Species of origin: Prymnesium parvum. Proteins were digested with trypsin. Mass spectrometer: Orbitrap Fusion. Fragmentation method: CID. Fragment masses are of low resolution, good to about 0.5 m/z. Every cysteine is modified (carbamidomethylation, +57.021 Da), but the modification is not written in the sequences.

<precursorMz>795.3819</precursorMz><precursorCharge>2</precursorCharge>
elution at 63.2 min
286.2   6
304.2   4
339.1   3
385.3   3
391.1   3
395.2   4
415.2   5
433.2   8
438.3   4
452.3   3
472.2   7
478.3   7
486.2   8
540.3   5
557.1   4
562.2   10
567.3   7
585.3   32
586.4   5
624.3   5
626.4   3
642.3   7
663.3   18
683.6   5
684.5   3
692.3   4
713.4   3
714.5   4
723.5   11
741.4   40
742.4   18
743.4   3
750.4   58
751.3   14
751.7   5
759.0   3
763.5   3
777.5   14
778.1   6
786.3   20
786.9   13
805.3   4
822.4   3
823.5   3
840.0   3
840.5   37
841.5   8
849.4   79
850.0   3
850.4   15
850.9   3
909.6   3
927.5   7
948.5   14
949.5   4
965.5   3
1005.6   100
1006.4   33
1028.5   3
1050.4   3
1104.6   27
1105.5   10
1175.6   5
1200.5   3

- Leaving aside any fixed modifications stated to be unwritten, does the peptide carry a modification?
  No modification to report.

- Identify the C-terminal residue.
  The residue is arginine (R).

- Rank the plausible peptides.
  LGDEAVGVVSTEEER
Probability correct: 0.99

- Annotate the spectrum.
  1005.6 (y9) | 849.4 (y7) | 750.4 (y6) | 741.4 (b8) | 840.5 (b9) | 1006.4 (y9 13C) | 585.3 (b6) | 1104.6 (y10) | 786.3 (precursor-H2O^2) | 663.3 (y5) | 742.4 (b8 13C) | 751.3 (y6 13C) | 948.5 (y8) | 723.5 (b8-H2O) | 1105.5 (y10 13C) | 562.2 (y4) | 433.2 (y3) | 486.2 (b5) | 841.5 (b9 13C) | 642.3 (b7) | 567.3 (b6-H2O) | 927.5 (b10) | 1175.6 (y11) | 624.3 (b7-H2O) | 586.4 (b6 13C) | 949.5 (y8 13C) | 304.2 (y2) | 1028.5 (b11)